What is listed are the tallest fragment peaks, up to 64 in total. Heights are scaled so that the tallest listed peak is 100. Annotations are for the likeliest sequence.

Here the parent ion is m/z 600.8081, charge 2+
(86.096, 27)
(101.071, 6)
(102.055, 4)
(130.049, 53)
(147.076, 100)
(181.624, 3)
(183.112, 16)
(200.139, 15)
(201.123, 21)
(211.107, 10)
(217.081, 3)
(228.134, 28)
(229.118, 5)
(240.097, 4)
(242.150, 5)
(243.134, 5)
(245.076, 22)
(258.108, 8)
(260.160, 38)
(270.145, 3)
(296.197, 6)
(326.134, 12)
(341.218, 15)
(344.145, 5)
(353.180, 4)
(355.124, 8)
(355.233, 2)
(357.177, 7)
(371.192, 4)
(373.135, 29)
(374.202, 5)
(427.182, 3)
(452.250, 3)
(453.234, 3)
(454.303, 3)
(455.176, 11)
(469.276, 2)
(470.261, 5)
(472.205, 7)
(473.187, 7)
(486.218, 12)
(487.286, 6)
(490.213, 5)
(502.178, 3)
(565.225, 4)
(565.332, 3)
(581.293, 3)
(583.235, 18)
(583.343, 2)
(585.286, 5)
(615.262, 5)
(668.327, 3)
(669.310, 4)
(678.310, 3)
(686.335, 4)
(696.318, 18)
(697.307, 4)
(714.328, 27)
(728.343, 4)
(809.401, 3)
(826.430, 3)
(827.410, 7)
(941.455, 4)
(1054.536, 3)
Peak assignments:
y1: 147.076
y1-17: 130.049
y2: 260.160
int(DEQ): 373.135
int(LN): 228.134
b6: 714.328
imm(L/I): 86.096
int(DE): 245.076
a2: 201.123
b6-18: 696.318
b5-18: 583.235
int(LN-28): 200.139
int(ILN): 341.218
int(DEQI): 486.218
b3-18: 326.134
b4-18: 455.176
b2-18: 211.107
int(EQ): 258.108
int(DEQ-18): 355.124
b7: 827.410
int(VDEQ): 472.205
b4: 473.187
y3-17: 357.177
y4: 487.286
imm(Q): 101.071
y4-17: 470.261
b2: 229.118
b3: 344.145
y3: 374.202
y2-17: 243.134
y2-18: 242.150
int(EQI-18): 353.180
b8: 941.455
a1: 102.055
int(EQ-18): 240.097
a6: 686.335
b6-17: 697.307
int(EQI): 371.192
b7-18: 809.401
int(ILNI): 454.303
int(DE-28): 217.081
b9: 1054.536
y4-18: 469.276
int(QIL): 355.233
y5-17: 583.343
Assignment: EVDEQILNIQ
Probability correct: 0.99
Could also be: none found
Chemical formula: C51H85N13O20 | Monoisotopic mass: 1199.6034 Da | Precursor error: -1.4 ppm | Cleavages seen: 7 of 9 | Termini: one end was not made by the enzyme

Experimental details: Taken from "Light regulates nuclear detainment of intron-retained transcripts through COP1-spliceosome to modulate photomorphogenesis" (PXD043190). organism=Arabidopsis thaliana. Proteolysis was carried out with trypsin. Instrument: Orbitrap Fusion (fragmentation by HCD).